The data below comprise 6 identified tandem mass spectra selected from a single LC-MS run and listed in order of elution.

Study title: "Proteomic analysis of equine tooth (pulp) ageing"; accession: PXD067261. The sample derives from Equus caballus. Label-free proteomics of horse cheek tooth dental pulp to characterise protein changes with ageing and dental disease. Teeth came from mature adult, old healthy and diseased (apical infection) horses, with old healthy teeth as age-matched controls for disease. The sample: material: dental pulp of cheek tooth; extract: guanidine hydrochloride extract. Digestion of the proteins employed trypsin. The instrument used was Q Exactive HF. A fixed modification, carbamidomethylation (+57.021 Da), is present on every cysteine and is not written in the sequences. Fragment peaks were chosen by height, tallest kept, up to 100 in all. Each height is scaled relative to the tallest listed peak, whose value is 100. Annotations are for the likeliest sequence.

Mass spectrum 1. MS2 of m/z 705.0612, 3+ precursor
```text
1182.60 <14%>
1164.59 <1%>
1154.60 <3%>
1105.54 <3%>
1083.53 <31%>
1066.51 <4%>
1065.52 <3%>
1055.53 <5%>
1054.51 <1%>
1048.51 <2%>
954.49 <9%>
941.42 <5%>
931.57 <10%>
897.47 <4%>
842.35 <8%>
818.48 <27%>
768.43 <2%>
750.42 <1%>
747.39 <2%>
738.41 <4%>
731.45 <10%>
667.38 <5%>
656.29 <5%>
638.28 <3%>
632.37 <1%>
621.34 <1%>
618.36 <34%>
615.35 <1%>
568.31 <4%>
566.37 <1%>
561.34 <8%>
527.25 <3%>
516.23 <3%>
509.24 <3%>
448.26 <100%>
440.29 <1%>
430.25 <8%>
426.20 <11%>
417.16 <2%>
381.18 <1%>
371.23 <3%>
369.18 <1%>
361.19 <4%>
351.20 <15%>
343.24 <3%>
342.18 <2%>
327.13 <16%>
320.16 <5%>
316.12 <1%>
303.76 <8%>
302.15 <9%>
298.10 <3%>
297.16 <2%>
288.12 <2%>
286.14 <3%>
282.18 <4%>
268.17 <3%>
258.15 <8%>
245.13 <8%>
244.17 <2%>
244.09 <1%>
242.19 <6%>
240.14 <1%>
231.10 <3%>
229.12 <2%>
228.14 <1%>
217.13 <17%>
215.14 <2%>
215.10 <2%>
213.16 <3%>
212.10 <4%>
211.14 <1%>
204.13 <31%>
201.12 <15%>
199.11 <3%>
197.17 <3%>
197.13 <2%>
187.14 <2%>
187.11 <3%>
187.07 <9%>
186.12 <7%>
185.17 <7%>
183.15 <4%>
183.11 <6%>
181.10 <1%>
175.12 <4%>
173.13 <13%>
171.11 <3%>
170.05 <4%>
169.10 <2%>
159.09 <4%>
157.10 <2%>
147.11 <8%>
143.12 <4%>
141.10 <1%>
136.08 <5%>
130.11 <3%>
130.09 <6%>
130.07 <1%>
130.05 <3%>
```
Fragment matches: 147.11 (y1 +K); 204.13 (y2 +G); 351.20 (y3 +F); 448.26 (y4 +P); 561.34 (y5 +L); 618.36 (y6 +G); 731.45 (y7 +L); 818.48 (y8 +S); 931.57 (y9 +I); 242.19 (b2 +KL); 568.31 (b5 +PND); 667.38 (b6 +V); 768.43 (b7 +T); 897.47 (b8 +E); 954.49 (b9 +G); 1083.53 (b10 +E); 1182.60 (b11 +V); 130.09 (y1-NH3); 186.12 (y2-H2O); 187.11 (y2-NH3); 430.25 (y4-H2O); 750.42 (b7-H2O); 1065.52 (b10-H2O); 1066.51 (b10-NH3); 1164.59 (b11-H2O); 1055.53 (a10); 1154.60 (a11); 143.12 (internal LG-CO); 171.11 (internal LG); 173.13 (internal VT-CO); 183.11 (internal VT-H2O); 183.15 (internal LP-CO); 185.17 (internal VI-CO); 187.07 (internal EG); 201.12 (internal VT); 211.14 (internal LP); 212.10 (internal PN); 213.16 (internal VI); 215.10 (internal DV); 217.13 (internal PF-CO); 229.12 (internal EV); 231.10 (internal TE); 240.14 (internal SLG-H2O); 245.13 (internal PF); 258.15 (internal SLG); 268.17 (internal GLP); 286.14 (internal GEV); 288.12 (internal TEG); 298.10 (internal EGE-H2O); 302.15 (internal PFG); 316.12 (internal EGE); 327.13 (internal PND); 371.23 (internal ISLG); 417.16 (internal TEGE); 426.20 (internal PNDV); 527.25 (internal PNDVT); 656.29 (internal PNDVTE)
Interpretation: KLPNDVTEGEVISLGLPFGK (prob. 99%)
Mods: none
Protein: Polypyrimidine tract-binding protein 1 (PTBP1, A0A9L0S312)
Measured neutral mass: 2112.162 Da
Stretches of unproven order: K1-L2, P3-D5

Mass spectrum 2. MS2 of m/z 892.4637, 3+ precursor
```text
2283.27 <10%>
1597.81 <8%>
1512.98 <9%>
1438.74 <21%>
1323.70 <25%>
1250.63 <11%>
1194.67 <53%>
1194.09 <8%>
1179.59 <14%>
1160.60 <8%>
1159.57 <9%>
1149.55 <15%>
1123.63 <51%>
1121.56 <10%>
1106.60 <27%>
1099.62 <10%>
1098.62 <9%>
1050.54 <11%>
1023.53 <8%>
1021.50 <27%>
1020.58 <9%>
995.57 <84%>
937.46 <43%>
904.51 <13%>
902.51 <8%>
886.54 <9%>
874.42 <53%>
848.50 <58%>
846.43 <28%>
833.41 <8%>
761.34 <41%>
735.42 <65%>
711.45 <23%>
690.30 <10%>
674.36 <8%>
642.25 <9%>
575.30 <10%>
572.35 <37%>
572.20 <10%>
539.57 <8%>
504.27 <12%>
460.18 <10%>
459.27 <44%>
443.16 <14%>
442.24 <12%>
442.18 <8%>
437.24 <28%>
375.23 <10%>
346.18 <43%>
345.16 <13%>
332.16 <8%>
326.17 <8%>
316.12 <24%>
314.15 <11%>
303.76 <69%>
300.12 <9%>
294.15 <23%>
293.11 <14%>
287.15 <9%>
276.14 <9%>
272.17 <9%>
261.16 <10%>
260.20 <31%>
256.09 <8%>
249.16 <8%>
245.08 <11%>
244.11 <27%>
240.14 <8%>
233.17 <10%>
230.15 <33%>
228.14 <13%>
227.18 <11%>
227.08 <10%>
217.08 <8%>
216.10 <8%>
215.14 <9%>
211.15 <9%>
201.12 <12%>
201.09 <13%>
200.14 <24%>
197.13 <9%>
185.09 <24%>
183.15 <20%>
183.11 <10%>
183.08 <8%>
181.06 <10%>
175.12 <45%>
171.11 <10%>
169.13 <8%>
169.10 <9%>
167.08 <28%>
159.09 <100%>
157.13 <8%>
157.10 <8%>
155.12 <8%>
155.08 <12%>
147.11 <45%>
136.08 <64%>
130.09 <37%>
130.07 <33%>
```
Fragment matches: 147.11 (y1 +K); 260.20 (y2 +I); 375.23 (y3 +D); 504.27 (y4 +E); 575.30 (y5 +A); 937.46 (y8 +SQF); 1050.54 (y9 +L); 1179.59 (y10 +E); 1250.63 (y11 +A); 230.15 (b2 +TK); 1020.58 (b10); 130.09 (y1-NH3); 833.41 (y7-NH3); 136.08 (Y immonium)
Interpretation: TKPPLEPGTVLYEAELSQFAEDIK (prob. 90%)
Mods: none
Protein: Niban apoptosis regulator 1 (NIBAN1, A0A9L0THA7)
Measured neutral mass: 2674.369 Da
Stretches of unproven order: T1-K2, P3-V10, L11-E13, S17-F19
Apparently also in the isolation window: WGTDEAQFIYILGNR [z=2] - 175.12 (y1); 244.11 (b2); 345.16 (b3); 346.18 (y3); 459.27 (y4); 460.18 (b4); 572.35 (y5); 735.42 (y6); 848.50 (y7); 995.57 (y8); 1123.63 (y9); 1194.67 (y10); 1323.70 (y11); 1438.74 (y12)

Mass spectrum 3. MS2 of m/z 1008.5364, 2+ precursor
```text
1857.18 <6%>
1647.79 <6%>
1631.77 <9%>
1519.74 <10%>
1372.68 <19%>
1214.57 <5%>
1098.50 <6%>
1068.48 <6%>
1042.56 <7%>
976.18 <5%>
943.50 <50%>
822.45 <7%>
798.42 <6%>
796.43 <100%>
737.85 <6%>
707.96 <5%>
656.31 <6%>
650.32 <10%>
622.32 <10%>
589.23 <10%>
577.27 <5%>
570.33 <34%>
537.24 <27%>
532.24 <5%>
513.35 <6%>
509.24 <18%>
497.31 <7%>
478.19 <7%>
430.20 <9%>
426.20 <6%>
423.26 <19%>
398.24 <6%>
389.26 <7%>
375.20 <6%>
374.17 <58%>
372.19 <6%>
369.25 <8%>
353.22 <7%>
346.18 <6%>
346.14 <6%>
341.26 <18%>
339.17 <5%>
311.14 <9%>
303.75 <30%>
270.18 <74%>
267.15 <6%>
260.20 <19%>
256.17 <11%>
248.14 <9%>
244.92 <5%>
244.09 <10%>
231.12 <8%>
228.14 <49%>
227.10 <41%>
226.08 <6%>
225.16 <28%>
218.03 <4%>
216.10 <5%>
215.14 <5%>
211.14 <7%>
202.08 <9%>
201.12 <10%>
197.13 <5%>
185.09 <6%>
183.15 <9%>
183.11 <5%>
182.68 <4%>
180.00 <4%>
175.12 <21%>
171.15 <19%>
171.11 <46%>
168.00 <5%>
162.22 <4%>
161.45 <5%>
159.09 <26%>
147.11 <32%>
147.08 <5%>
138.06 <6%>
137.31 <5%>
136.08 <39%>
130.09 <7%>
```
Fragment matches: 147.11 (y1 +K); 260.20 (y2 +L); 423.26 (y3 +Y); 570.33 (y4 +F); 796.43 (y6 +PE); 943.50 (y7 +F); 1042.56 (y8 +V); 1372.68 (y11 +SNE); 1519.74 (y12 +F); 171.11 (b2 +IG); 270.18 (b3 +V); 369.25 (b4 +V); 497.31 (b5 +Q); 130.09 (y1-NH3); 341.26 (a4); 202.08 (internal SN); 216.10 (internal NE-CO); 226.08 (internal NE-H2O); 227.10 (internal PE); 228.14 (internal VQ); 244.09 (internal NE); 256.17 (internal GVV); 311.14 (internal FY); 374.17 (internal FPE); 375.20 (internal VQF); 430.20 (internal SNEV); 478.19 (internal FSNE); 537.24 (internal PEFY); 650.32 (internal PEFYL); 136.08 (Y immonium)
Interpretation: IGVVQFSNEVFPEFYLK (prob. 99%)
Mods: none
Protein: Collagen alpha-3(VI) chain (COL6A3, A0A5F5PTP6)
Measured neutral mass: 2015.058 Da
Stretches of unproven order: I1-G2, S7-E9, P12-E13

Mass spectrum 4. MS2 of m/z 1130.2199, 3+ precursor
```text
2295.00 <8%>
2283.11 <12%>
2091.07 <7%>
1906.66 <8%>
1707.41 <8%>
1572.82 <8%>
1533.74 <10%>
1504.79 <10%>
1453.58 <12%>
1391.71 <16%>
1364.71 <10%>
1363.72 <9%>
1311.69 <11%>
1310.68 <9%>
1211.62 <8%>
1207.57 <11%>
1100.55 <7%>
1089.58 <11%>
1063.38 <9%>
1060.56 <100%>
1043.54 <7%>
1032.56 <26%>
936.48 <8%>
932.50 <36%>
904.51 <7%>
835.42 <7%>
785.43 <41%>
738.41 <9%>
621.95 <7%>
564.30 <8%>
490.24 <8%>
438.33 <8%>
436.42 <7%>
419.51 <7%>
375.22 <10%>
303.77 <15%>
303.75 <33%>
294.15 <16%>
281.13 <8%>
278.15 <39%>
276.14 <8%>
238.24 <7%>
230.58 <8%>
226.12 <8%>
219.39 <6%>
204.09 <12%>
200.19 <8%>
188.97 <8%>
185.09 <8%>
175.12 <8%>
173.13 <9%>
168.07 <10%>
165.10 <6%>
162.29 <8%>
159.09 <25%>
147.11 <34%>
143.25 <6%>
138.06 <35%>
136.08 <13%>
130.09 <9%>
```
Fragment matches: 147.11 (y1 +K); 278.15 (y2 +M); 1207.57 (y10); 375.22 (b3 +FRA); 785.43 (b7); 932.50 (b8 +F); 1060.56 (b9 +Q); 1391.71 (b12 +PSF); 1504.79 (b13 +L); 130.09 (y1-NH3); 1533.74 (y14-H2O); 1043.54 (b9-NH3); 1032.56 (a9); 1363.72 (a12); 1364.71 (a12 13C)
Interpretation: FRAPEALFQPSFLGM(ox)ESSGIHETTFNSIMK (prob. 85%)
Mods: oxidation on M15
Measured neutral mass: 3387.638 Da
Stretches of unproven order: F1-A3, P4-L7, P10-F12, G14-I20, H21-I28

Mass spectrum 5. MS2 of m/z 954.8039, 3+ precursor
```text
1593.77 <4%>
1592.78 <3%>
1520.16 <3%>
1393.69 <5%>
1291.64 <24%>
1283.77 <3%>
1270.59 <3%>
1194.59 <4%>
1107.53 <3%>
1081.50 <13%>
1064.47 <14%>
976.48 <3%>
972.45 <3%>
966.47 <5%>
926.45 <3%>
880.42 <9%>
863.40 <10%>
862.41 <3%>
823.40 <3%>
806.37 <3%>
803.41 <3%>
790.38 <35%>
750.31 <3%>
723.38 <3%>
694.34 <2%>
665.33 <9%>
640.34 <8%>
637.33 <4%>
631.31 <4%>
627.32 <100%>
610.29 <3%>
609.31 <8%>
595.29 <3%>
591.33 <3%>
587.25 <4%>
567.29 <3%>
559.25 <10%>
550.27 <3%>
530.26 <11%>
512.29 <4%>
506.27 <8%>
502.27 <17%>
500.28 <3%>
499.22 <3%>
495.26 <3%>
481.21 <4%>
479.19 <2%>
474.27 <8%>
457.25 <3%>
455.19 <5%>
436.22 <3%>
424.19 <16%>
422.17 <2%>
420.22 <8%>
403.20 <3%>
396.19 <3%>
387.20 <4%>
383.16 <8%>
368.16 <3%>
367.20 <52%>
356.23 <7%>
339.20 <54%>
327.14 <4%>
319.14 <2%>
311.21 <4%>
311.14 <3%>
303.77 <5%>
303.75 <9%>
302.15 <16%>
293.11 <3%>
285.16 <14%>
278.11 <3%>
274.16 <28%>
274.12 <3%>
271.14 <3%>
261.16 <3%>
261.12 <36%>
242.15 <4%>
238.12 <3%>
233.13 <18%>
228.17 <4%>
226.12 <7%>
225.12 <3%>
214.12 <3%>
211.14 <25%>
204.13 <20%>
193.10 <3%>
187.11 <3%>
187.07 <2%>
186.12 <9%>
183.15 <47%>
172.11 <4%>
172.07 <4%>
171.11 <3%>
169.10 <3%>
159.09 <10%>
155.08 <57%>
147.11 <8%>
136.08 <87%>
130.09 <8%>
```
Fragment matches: 147.11 (y1 +K); 204.13 (y2 +G); 367.20 (y3 +Y); 530.26 (y4 +Y); 627.32 (y5 +P); 790.38 (y6 +Y); 1081.50 (y8 +QY); 1194.59 (y9 +L); 1291.64 (y10 +P); 1592.78 (y13 +PGF); 171.11 (b2 +IG); 285.16 (b3 +N); 823.40 (b7); 880.42 (b8 +G); 130.09 (y1-NH3); 186.12 (y2-H2O); 187.11 (y2-NH3); 610.29 (y5-NH3); 1064.47 (y8-NH3); 495.26 (b5-H2O); 806.37 (b7-NH3); 862.41 (b8-H2O); 863.40 (b8-NH3); 976.48 (b9-NH3); 155.08 (internal PG); 172.07 (internal GN); 183.15 (internal PL-CO); 211.14 (internal PL); 214.12 (internal NV); 233.13 (internal YP-CO); 242.15 (internal LQ); 261.12 (internal YP); 271.14 (internal GNV); 278.11 (internal GGY); 293.11 (internal EY); 302.15 (internal PGF); 311.14 (internal YF); 327.14 (internal YY); 339.20 (internal PLQ); 368.16 (internal YFG); 424.19 (internal YYP); 455.19 (internal QYY); 481.21 (internal PYYG); 502.27 (internal PLQY); 512.29 (internal PGFPL); 587.25 (internal YYPY); 640.34 (internal PGFPLQ); 665.33 (internal PLQYY); 136.08 (Y immonium); 1593.77 (y13 13C)
Interpretation: IGNVEYFGLGGYPGFPLQYYPYYGK (prob. 99%)
Mods: none
Measured neutral mass: 2861.390 Da
Stretches of unproven order: I1-G2, V4-F7, L9-Y12, P13-F15, Q18-Y19

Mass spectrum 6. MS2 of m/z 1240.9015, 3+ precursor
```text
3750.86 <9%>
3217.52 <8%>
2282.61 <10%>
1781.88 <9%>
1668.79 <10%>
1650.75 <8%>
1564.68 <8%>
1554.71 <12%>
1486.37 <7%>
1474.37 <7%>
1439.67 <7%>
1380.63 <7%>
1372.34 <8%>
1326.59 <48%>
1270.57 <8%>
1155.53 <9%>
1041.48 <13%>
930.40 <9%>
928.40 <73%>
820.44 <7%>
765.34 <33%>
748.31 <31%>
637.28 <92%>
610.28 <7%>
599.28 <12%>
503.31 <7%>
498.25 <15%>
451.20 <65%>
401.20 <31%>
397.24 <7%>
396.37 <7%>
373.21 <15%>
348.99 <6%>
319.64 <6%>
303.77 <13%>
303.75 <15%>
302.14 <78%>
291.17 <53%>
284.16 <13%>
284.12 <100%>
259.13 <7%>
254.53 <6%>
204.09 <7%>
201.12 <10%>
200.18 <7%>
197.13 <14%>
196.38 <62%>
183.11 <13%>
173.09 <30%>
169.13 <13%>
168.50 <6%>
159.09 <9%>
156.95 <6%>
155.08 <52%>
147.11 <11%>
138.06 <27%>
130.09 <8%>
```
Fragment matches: 147.11 (y1 +K); 291.17 (y3 +GS); 451.20 (y4 +C); 637.28 (y5 +W); 765.34 (y6 +Q); 928.40 (y7 +Y); 1041.48 (y8 +I); 1155.53 (y9 +N); 1326.59 (y11 +GN); 1439.67 (y12 +L); 1554.71 (y13 +D); 173.09 (b2 +AT); 302.14 (b3 +E); 401.20 (b4 +V); 498.25 (b5 +P); 130.09 (y1-NH3); 748.31 (y6-NH3); 1650.75 (y14-NH3); 155.08 (b2-H2O); 284.12 (b3-H2O); 373.21 (a4); 169.13 (internal VP-CO); 197.13 (internal VP); 284.16 (internal PVS); 599.28 (internal PVSWE); 159.09 (W immonium)
Interpretation: ATEVPVSWESFNNGDCFILDLGNNIYQWCGSK (prob. 90%)
Mods: only the fixed ones
Protein: Gelsolin (GSN, Q28372)
Measured neutral mass: 3719.683 Da
Stretches of unproven order: A1-T2, V6-L19, G22-N23, G30-S31